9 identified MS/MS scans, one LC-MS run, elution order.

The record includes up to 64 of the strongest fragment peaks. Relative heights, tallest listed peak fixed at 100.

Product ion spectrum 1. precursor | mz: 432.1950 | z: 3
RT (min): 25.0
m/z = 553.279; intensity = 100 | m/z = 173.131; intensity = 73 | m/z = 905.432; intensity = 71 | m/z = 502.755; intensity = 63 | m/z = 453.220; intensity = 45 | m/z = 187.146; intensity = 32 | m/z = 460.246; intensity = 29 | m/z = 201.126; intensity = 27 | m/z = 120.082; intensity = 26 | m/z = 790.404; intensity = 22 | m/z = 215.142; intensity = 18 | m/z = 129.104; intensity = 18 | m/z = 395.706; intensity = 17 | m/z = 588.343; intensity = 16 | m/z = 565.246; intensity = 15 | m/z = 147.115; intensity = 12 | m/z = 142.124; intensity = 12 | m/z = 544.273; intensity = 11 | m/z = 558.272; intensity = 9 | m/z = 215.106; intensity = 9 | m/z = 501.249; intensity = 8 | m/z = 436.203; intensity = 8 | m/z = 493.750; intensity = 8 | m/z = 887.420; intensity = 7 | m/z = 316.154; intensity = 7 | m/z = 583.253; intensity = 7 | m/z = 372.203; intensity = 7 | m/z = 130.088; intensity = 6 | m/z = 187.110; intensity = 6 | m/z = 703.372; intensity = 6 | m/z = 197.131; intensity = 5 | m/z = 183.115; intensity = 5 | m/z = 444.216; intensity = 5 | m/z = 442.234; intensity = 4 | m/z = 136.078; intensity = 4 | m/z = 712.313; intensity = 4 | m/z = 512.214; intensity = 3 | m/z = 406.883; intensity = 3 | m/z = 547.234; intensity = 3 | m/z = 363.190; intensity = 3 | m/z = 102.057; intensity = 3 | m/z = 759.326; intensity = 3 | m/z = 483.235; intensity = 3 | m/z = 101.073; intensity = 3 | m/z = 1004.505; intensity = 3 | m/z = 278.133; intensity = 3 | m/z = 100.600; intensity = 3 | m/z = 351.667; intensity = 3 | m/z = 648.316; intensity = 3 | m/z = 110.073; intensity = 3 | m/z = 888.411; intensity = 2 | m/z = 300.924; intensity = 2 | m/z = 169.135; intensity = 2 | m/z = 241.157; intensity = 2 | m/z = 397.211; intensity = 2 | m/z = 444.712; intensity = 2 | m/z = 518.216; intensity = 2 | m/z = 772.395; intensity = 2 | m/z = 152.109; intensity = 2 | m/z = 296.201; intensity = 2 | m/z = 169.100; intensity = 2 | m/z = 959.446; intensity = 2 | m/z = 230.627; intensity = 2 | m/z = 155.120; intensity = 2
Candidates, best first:
* GSHETAFENM[Oxidation]R [90%]
Chemical formula: C52H79N17O20S
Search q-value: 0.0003
Stretches of unproven order: G1-T5, N9-R11
Assignments: 102.057 -> imm. E; 110.073 -> imm. H; 120.082 -> imm. F; 372.203 -> y3-CH4SO; 436.203 -> y3; 501.249 -> y4-CH4SO; 512.214 -> b5; 547.234 -> y4-H2O; 565.246 -> y4; 583.253 -> b6; 648.316 -> y5-CH4SO; 712.313 -> y5

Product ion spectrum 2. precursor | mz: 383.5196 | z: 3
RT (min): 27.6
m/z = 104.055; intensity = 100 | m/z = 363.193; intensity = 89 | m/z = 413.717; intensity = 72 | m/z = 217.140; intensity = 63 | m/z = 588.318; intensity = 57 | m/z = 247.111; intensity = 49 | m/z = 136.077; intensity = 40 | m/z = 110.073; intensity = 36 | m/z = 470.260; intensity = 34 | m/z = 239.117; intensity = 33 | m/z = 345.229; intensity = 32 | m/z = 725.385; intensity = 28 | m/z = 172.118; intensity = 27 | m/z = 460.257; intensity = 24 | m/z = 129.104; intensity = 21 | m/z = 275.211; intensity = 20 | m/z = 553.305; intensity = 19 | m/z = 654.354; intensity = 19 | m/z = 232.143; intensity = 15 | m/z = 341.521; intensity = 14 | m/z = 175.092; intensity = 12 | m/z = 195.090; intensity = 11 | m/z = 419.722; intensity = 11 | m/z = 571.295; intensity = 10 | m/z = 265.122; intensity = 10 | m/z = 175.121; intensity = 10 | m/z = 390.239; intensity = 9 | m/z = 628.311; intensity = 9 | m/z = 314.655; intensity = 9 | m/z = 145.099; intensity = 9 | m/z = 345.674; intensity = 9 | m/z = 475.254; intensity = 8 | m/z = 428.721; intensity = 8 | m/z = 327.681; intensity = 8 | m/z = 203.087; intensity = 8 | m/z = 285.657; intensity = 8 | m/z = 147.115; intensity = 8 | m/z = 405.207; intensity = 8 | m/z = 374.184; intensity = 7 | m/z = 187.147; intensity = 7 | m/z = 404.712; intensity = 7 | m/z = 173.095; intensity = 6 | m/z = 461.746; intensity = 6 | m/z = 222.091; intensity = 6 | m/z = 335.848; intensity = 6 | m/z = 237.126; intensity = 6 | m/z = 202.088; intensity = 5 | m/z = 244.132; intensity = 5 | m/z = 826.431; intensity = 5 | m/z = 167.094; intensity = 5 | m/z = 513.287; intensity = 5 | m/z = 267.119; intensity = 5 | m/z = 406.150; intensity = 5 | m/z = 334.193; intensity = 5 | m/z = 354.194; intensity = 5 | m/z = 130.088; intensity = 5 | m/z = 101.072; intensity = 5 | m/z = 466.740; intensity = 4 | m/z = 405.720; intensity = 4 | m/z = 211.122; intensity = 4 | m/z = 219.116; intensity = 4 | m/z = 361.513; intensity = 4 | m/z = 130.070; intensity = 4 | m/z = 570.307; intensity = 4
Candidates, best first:
* EYMATYDKK [99%]
Chemical formula: C51H77N11O17S
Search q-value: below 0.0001
Protein: Pore-forming protein (C122C_0331, A0A9Q3SUL5)
Position in protein: 122-130
Protein's organism: Leuconostoc gasicomitatum
Stretches of unproven order: E1-Y2
Assignments: 104.055 -> imm. M; 129.104 -> y1-H2O; 130.088 -> y1-NH3; 136.077 -> imm. Y; 147.115 -> y1; 265.122 -> a2; 275.211 -> y2; 327.681 -> y5^2; 354.194 -> y6-H2O^2; 390.239 -> y3; 406.150 -> b3-H2O; 428.721 -> y7^2; 553.305 -> y4; 654.354 -> y5; 725.385 -> y6

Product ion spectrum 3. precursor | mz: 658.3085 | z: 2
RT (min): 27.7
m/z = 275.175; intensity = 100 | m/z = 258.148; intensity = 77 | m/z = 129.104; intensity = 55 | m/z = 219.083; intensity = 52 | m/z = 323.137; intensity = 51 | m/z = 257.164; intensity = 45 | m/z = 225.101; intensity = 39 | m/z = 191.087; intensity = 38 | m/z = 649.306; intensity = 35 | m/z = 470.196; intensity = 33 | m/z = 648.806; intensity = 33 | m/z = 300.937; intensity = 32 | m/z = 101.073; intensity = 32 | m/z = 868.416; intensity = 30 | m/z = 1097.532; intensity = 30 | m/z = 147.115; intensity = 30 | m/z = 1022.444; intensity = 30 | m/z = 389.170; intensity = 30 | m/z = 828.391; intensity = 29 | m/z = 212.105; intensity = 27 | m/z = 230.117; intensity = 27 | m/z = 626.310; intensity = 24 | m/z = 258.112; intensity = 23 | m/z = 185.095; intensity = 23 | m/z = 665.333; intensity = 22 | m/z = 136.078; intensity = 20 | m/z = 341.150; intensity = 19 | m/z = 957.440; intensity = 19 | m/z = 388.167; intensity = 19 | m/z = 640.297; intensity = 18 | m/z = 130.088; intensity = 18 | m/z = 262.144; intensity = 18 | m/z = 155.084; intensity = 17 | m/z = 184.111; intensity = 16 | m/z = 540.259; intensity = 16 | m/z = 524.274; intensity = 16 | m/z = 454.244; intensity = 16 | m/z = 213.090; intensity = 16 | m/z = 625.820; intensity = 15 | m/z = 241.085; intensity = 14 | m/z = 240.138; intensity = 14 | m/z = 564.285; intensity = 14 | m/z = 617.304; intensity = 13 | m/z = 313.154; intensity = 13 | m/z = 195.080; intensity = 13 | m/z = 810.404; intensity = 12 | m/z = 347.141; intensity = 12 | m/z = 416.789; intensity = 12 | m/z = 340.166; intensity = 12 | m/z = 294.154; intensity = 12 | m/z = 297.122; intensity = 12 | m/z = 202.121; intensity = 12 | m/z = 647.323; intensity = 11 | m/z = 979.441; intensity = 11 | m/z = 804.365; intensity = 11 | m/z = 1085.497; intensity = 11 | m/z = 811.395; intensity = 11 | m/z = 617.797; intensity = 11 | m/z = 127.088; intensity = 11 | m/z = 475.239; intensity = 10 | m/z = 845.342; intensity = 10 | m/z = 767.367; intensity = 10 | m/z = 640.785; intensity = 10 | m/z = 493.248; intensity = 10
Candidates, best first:
* M[Oxidation]ATQTQDYVDK [90%]
Chemical formula: C54H86N14O22S
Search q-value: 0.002
Protein: LTA synthase family protein (C122C_0978, A0A9Q3SXR4)
Position in protein: 620-630
Protein's organism: Leuconostoc gasicomitatum
Stretches of unproven order: M1-A2, T3-Q4, Q6-D7, Y8-V9
Assignments: 101.073 -> imm. Q; 129.104 -> y1-H2O; 130.088 -> y1-NH3; 136.078 -> imm. Y; 147.115 -> y1; 155.084 -> b2-CH4SO; 191.087 -> a2; 219.083 -> b2; 262.144 -> y2; 524.274 -> y4; 540.259 -> y9-H2O^2; 767.367 -> y6; 868.416 -> y7; 979.441 -> y8-NH3; 1097.532 -> y9

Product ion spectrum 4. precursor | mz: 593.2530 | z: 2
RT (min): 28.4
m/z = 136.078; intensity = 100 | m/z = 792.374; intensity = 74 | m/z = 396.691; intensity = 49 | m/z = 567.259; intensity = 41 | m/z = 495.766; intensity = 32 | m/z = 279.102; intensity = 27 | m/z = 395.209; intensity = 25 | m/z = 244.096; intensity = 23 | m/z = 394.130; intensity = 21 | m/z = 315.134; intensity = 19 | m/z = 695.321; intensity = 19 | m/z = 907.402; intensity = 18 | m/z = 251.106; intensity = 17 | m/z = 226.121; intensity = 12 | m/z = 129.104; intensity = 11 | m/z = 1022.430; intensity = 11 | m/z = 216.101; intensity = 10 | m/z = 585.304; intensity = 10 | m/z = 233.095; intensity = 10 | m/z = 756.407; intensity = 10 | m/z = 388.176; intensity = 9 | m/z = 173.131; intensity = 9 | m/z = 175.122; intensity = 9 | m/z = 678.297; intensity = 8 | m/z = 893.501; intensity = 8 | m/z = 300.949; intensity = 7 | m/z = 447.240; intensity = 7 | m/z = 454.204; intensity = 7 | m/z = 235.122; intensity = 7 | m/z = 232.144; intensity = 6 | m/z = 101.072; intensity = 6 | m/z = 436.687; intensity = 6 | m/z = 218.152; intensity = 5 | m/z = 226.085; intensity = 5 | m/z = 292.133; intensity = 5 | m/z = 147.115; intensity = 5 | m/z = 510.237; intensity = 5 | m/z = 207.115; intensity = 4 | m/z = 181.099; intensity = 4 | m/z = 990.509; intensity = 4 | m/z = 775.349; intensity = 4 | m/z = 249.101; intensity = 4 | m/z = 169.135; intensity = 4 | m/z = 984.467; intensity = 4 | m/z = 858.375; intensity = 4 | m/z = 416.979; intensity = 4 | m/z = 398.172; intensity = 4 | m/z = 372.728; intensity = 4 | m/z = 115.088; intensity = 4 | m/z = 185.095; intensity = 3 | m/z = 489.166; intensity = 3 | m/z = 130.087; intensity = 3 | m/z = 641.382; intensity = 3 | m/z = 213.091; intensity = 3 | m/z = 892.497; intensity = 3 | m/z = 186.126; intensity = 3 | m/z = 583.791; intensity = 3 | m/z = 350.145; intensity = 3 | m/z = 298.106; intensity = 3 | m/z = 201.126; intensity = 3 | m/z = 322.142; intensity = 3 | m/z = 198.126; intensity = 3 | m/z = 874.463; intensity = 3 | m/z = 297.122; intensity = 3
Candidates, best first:
* YDDPQGDYGR [99%]
Chemical formula: C50H68N14O20
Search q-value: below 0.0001
Stretches of unproven order: none
Assignments: 101.072 -> imm. Q; 136.078 -> imm. Y; 175.122 -> y1; 185.095 -> int DP-CO; 198.126 -> int PQ-CO; 213.091 -> int DP; 226.121 -> int PQ; 232.144 -> y2; 251.106 -> a2; 279.102 -> b2; 388.176 -> y7-NH3^2; 394.130 -> b3; 395.209 -> y3; 396.691 -> y7^2; 398.172 -> int DPQG; 454.204 -> y8^2; 510.237 -> y4; 567.259 -> y5; 678.297 -> y6-NH3; 695.321 -> y6; 775.349 -> y7-NH3; 792.374 -> y7; 907.402 -> y8; 1022.430 -> y9

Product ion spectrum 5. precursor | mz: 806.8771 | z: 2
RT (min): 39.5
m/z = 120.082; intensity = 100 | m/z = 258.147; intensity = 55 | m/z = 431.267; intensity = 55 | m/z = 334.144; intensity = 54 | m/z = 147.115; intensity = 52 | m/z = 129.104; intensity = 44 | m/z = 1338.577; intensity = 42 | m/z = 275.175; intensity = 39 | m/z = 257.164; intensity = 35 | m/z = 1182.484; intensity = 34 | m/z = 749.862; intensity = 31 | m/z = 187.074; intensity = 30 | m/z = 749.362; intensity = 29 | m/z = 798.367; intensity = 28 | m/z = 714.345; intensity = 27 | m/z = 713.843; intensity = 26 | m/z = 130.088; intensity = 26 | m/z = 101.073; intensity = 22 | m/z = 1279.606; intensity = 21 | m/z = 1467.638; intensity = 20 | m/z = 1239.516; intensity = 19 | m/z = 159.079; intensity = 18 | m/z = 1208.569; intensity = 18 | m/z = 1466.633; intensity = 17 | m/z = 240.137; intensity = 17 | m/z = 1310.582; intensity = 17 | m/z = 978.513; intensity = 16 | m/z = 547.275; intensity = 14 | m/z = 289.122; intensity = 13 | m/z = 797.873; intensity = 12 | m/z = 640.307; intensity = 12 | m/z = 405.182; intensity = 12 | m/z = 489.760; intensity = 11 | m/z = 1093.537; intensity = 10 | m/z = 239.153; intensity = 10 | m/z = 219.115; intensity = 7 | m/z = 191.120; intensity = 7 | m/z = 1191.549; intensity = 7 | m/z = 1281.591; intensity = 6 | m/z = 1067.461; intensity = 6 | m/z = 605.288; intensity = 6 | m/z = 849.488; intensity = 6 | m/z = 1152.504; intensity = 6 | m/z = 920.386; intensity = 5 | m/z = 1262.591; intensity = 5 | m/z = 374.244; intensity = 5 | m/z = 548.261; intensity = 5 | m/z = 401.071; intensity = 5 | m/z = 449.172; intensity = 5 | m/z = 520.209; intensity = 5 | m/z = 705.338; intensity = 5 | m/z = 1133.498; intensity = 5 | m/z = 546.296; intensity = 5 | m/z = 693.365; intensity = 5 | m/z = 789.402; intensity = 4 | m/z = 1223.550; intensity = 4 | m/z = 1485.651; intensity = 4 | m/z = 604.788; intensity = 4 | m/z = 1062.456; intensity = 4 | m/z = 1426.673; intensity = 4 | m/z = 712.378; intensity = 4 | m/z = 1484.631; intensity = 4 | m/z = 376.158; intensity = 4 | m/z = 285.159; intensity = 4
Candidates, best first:
* DAFADDERFDGVQK [99%]
Chemical formula: C69H101N19O26
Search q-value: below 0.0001
Protein: Cell division protein FtsZ (ftsZ, A0A9Q3XW30)
Position in protein: 387-400
Protein's organism: Leuconostoc gasicomitatum
Stretches of unproven order: E7-R8
Assignments: 101.073 -> imm. Q; 120.082 -> imm. F; 129.104 -> y1-H2O; 130.088 -> y1-NH3; 147.115 -> y1; 159.079 -> a2; 187.074 -> b2; 191.120 -> int AF-CO; 219.115 -> int AF; 257.164 -> y2-H2O; 258.147 -> y2-NH3; 275.175 -> y2; 285.159 -> int GVQ; 334.144 -> b3; 374.244 -> y3; 405.182 -> b4; 431.267 -> y4; 449.172 -> int FADD; 489.760 -> y8^2; 520.209 -> b5; 546.296 -> y5; 547.275 -> y9^2; 604.788 -> y10^2; 605.288 -> y10^2 M+1; 640.307 -> y11^2; 693.365 -> y6; 713.843 -> y12^2; 714.345 -> y12^2 M+1; 749.362 -> y13^2; 749.862 -> y13^2 M+1; 797.873 -> prec-H2O^2; 798.367 -> prec-NH3^2; 920.386 -> b8; 978.513 -> y8; 1067.461 -> b9; 1093.537 -> y9; 1182.484 -> b10; 1191.549 -> y10-NH3; 1208.569 -> y10; 1239.516 -> b11; 1262.591 -> y11-NH3; 1279.606 -> y11; 1310.582 -> a12; 1338.577 -> b12; 1426.673 -> y12; 1466.633 -> b13; 1467.638 -> b13 M+1

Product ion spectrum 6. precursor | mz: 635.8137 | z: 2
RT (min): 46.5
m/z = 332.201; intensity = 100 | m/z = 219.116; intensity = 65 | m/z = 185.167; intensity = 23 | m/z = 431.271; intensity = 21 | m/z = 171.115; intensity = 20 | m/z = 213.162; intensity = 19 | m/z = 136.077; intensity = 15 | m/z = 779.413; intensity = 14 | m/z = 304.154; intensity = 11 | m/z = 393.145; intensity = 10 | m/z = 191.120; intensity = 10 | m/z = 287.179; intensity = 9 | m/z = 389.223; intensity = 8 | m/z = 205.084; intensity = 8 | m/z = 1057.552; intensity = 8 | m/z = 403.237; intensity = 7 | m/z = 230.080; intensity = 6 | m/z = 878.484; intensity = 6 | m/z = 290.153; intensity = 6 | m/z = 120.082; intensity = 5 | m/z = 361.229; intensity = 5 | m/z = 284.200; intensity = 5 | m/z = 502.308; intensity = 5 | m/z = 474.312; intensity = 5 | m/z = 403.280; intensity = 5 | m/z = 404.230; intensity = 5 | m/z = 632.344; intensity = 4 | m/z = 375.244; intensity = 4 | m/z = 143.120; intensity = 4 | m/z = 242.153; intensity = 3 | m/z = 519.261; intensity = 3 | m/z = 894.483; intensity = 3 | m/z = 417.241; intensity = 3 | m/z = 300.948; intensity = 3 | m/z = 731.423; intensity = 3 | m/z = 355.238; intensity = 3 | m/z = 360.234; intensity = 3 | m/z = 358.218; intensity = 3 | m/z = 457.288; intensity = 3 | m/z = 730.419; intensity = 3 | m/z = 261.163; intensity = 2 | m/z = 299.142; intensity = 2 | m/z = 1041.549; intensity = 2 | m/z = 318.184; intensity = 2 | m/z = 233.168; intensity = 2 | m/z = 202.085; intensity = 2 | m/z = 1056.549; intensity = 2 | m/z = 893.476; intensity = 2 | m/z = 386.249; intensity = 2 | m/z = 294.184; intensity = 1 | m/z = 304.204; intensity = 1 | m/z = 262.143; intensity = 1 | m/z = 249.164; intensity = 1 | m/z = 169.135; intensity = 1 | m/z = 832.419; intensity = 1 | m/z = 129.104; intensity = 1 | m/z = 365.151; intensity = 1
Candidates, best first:
* NDYVFIDTAGR [99%]
Chemical formula: C56H83N15O19
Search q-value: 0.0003
Stretches of unproven order: N1-D2, T8-R11
Assignments: 120.082 -> imm. F; 136.077 -> imm. Y; 202.085 -> a2; 230.080 -> b2; 365.151 -> a3; 393.145 -> b3; 404.230 -> y4; 519.261 -> y5; 632.344 -> y6; 779.413 -> y7; 878.484 -> y8; 1041.549 -> y9

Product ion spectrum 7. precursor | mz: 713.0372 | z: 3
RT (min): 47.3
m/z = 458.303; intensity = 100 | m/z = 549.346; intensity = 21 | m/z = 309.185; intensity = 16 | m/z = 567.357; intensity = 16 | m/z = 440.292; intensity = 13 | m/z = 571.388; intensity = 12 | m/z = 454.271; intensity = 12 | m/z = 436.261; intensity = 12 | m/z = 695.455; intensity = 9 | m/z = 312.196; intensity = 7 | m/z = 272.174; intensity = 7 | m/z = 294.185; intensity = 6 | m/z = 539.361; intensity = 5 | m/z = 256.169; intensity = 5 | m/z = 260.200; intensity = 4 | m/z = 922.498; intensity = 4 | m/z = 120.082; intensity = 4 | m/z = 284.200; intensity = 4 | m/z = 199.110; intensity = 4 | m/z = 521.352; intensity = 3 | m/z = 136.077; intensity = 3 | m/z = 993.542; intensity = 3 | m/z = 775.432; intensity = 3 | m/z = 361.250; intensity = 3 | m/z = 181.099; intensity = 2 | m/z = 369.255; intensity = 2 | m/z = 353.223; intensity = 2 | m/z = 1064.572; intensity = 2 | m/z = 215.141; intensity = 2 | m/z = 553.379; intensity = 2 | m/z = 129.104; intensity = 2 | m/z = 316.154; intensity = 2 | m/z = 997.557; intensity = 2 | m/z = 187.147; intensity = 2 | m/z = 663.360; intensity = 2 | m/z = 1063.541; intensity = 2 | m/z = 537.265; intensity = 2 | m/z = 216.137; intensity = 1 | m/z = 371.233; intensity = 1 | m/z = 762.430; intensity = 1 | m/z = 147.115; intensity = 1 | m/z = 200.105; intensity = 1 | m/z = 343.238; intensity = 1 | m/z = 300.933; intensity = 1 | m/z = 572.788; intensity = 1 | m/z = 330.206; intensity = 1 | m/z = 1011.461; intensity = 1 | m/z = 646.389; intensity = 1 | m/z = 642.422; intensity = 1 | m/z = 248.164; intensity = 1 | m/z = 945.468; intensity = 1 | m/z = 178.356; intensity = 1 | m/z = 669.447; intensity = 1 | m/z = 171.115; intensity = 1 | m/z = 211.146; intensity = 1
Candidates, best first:
* LTEDKAESAQAAFEDAVITK [90%]
Chemical formula: C92H149N23O35
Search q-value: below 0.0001
Protein: Trigger factor (tig, A0ABM9UZM0)
Position in protein: 278-297
Protein's organism: Leuconostoc gasicomitatum
Stretches of unproven order: L1-T2, E3-A9, D15-V17
Assignments: 120.082 -> imm. F; 129.104 -> y1-H2O; 147.115 -> y1; 187.147 -> a2; 215.141 -> b2; 248.164 -> y2; 343.238 -> y3-H2O; 361.250 -> y3; 537.265 -> b10^2; 572.788 -> b11^2; 646.389 -> y6; 775.432 -> y7; 922.498 -> y8; 945.468 -> b9; 993.542 -> y9; 1064.572 -> y10

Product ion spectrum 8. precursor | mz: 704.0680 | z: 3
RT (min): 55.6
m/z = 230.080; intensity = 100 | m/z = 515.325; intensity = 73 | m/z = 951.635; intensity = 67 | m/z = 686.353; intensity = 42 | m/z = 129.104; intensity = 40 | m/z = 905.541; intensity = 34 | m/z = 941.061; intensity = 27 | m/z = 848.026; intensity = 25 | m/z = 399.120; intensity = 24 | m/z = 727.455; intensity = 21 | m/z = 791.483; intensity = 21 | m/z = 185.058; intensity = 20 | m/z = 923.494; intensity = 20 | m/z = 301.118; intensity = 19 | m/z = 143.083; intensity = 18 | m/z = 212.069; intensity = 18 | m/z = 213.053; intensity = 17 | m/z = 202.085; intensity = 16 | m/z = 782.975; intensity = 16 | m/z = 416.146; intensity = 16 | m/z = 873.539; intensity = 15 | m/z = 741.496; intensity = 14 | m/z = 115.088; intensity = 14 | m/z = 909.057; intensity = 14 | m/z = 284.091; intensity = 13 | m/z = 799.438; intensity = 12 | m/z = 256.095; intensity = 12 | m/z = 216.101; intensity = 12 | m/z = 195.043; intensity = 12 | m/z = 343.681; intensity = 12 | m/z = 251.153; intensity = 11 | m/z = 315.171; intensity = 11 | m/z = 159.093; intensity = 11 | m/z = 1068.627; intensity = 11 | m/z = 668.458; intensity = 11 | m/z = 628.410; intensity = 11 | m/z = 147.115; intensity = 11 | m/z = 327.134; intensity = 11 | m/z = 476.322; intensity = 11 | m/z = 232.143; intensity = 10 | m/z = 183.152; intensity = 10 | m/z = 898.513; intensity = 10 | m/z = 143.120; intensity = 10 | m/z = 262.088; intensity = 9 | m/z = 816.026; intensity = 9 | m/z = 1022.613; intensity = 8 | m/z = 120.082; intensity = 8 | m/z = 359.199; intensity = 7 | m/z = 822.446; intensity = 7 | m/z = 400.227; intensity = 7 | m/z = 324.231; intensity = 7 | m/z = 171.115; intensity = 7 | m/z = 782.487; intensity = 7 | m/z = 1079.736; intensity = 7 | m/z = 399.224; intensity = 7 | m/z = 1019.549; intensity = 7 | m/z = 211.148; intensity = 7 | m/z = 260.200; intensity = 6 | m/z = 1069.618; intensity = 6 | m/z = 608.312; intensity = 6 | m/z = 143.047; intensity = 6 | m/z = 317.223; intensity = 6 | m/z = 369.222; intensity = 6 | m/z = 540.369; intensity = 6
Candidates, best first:
* DNADLQNM[Oxidation]LKPILIPTGIK [99%]
Chemical formula: C93H160N24O29S
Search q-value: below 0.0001
Protein: dUTP diphosphatase (KIJ12_00165, A0A9Q3STV9)
Position in protein: 63-81
Protein's organism: Leuconostoc gasicomitatum
Stretches of unproven order: D1-N2, N7-L9, P11-I12, P15-T16
Assignments: 129.104 -> y1-H2O; 143.120 -> int GI-CO; 147.115 -> y1; 171.115 -> int GI; 183.152 -> int PI-CO; 202.085 -> a2; 211.148 -> int PI; 212.069 -> b2-H2O; 213.053 -> b2-NH3; 230.080 -> b2; 260.200 -> y2; 262.088 -> int NM[Oxidation]; 284.091 -> b3-NH3; 301.118 -> b3; 317.223 -> y3; 324.231 -> int PIL; 399.120 -> b4-NH3; 416.146 -> b4; 476.322 -> y9^2; 515.325 -> y5; 540.369 -> y10^2; 628.410 -> y6; 727.455 -> y13^2; 741.496 -> y7; 782.975 -> y14-NH3^2; 791.483 -> y14^2; 816.026 -> y15-CH4SO^2; 848.026 -> y15^2; 873.539 -> y16-CH4SO^2; 905.541 -> y16^2; 909.057 -> y17-CH4SO^2; 941.061 -> y17^2; 951.635 -> y9; 1079.736 -> y10

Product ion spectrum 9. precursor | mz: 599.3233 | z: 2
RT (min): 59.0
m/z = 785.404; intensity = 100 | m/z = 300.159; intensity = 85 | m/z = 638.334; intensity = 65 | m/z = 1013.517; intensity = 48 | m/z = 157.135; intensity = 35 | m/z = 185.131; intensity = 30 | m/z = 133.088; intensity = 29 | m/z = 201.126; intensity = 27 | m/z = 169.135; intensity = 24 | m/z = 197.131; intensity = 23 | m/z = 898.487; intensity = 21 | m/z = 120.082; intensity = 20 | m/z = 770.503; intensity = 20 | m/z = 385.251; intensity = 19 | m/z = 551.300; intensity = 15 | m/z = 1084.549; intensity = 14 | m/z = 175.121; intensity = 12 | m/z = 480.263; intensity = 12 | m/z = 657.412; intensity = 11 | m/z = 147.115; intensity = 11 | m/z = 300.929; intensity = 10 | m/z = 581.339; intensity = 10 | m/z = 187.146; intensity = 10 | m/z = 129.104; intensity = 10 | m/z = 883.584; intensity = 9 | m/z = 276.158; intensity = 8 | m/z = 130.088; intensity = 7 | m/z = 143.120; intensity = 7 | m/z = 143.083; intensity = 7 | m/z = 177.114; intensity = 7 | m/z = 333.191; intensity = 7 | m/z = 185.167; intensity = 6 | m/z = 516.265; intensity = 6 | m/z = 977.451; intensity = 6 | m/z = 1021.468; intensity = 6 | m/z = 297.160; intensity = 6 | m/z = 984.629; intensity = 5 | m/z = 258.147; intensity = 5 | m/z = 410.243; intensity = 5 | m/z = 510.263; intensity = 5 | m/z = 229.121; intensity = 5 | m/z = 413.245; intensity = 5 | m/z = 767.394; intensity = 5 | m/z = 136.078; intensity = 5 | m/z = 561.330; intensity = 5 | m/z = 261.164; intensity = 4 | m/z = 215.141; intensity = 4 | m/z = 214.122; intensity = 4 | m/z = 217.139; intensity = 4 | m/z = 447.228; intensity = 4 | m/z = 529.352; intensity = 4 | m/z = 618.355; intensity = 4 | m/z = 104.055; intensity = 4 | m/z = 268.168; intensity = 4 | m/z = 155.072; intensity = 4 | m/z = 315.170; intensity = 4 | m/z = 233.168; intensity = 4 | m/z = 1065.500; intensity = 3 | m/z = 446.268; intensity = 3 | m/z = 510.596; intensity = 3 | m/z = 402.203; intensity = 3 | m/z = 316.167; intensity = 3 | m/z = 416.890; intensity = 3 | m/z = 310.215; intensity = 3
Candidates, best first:
* LADIFSAFSAR [99%]
Chemical formula: C55H84N14O16
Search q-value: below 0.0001
Stretches of unproven order: S9-A10
Assignments: 120.082 -> imm. F; 157.135 -> a2; 175.121 -> y1; 185.131 -> b2; 201.126 -> int DI-CO; 229.121 -> int DI; 233.168 -> int IF-CO; 261.164 -> int IF; 300.159 -> b3; 316.167 -> y3-NH3; 333.191 -> y3; 385.251 -> a4; 413.245 -> b4; 447.228 -> int ADIF; 480.263 -> y4; 551.300 -> y5; 638.334 -> y6; 767.394 -> y7-H2O; 785.404 -> y7; 898.487 -> y8; 1013.517 -> y9; 1084.549 -> y10
Likely co-fragmented peptide: AAATIIQQILR (2+), giving 143.083 -> b2; 214.122 -> b3; 315.170 -> b4; 529.352 -> y4; 657.412 -> y5; 883.584 -> y7; 984.629 -> y8

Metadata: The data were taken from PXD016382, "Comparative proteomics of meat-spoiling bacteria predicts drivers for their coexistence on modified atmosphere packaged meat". The peptides come from proteins digested with trypsin. Spectra were acquired by HCD fragmentation; the instrument was Q Exactive HF-X.